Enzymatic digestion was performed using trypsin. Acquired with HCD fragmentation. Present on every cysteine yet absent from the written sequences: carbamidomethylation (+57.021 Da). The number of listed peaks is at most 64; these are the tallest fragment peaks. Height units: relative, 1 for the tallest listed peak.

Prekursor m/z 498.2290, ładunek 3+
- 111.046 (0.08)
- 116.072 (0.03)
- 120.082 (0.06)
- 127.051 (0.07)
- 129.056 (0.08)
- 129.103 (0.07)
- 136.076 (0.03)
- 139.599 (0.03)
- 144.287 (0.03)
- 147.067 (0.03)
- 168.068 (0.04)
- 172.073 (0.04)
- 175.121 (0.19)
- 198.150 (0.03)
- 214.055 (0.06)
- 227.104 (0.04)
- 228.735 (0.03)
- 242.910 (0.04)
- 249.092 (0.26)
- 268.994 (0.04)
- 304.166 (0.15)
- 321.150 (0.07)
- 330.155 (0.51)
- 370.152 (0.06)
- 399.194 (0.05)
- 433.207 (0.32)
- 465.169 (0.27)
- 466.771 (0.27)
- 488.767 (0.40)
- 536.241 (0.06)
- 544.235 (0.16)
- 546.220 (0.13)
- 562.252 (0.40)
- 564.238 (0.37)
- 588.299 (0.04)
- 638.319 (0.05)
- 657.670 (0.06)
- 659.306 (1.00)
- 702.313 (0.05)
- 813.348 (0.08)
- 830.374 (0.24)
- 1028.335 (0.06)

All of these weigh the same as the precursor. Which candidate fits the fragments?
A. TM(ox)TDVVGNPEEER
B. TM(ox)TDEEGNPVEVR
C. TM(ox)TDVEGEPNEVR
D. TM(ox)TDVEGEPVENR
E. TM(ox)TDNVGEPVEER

Answer: A (TM(ox)TDVVGNPEEER). Matches among the b and y ions: 10 for A, 3 for B, 4 for C, 4 for D and 5 for E.

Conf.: 0.99
Interpreted peaks: internal GN = 172.073 | y1 = 175.121 | internal PE = 227.104 | b2 = 249.092 | y2 = 304.166 | y5-H2O^2 = 321.150 | y5^2 = 330.155 | y3 = 433.207 | b4 = 465.169 | a5 = 536.241 | y4-H2O = 544.235 | y4 = 562.252 | b5 = 564.238 | y5 = 659.306 | b7-H2O = 702.313 | y7-NH3 = 813.348 | y7 = 830.374